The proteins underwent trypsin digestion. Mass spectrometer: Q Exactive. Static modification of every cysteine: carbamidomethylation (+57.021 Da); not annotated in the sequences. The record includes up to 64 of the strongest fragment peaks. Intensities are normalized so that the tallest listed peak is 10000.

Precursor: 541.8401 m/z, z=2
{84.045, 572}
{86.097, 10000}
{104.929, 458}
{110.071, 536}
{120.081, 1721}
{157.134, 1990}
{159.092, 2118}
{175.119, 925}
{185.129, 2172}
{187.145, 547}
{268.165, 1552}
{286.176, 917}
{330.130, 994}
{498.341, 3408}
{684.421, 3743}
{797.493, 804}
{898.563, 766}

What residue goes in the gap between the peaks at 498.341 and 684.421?
The peaks are 186.080 apart, matching tryptophan (W) with residue mass 186.079.

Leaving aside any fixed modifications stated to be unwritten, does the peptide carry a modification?
Nope.

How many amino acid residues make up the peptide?
It has 9 residues.

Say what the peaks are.
175.12: y1
498.34: y4
684.42: y5
185.13: b2
286.18: b3
268.17: b3-H2O
157.13: a2
86.10: imm L/I
159.09: imm W

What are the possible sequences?
LATLWPLLR
Confidence in the match: 99%
Close rivals: none